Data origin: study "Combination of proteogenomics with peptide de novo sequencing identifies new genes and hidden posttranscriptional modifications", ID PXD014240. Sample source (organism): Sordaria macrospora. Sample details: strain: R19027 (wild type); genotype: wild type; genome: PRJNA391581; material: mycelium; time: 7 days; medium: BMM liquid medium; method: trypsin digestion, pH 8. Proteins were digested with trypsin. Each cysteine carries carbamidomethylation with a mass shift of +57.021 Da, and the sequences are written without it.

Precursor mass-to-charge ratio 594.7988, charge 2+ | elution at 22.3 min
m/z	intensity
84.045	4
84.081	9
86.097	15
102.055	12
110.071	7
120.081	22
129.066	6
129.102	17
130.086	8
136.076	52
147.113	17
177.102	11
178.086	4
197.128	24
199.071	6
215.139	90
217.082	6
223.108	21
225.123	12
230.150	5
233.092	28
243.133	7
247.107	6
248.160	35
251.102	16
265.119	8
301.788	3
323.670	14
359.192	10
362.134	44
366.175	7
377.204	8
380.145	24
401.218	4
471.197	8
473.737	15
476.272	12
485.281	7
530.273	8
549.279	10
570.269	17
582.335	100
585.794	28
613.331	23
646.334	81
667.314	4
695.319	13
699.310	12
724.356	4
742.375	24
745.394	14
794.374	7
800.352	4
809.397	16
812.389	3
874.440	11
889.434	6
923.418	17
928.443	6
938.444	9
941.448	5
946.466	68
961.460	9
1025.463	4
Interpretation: EIGFEHVETK [99%]
Mods: none
Chemical formula: C53H81N13O18
Explained intensity: 47%
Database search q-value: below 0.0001
Order taken from the database: none
Labelled peaks: a2 = 215.139; y8 = 946.466; y2 = 248.160; p-H2O^2 = 585.794; y6 = 742.375; y5 = 613.331; immonium F = 120.081; b8-H2O = 923.418; y1-H2O = 129.102; y1 = 147.113; y8^2 = 473.737; immonium L/I = 86.097; b6-H2O = 695.319; b2-H2O = 225.123; y4 = 476.272; a1 = 102.055; y3-H2O = 359.192; immonium K-NH3 = 84.081; y1-NH3 = 130.086; y3 = 377.204; y9^2 = 530.273; GFEH internal = 471.197; b2 = 243.133; EHV internal = 366.175; immonium H = 110.071; y7 = 889.434; y2-H2O = 230.150; b8 = 941.448; immonium E-H2O = 84.045; y6-H2O = 724.356; b7 = 812.389
Likely also present: YSEYPGVAM(+15.99)R, 2+, precursor 594.77. Ions: b2 = 251.102; b3 = 380.145; y5 = 549.279; y6 = 646.334; y7 = 809.397; y8 = 938.444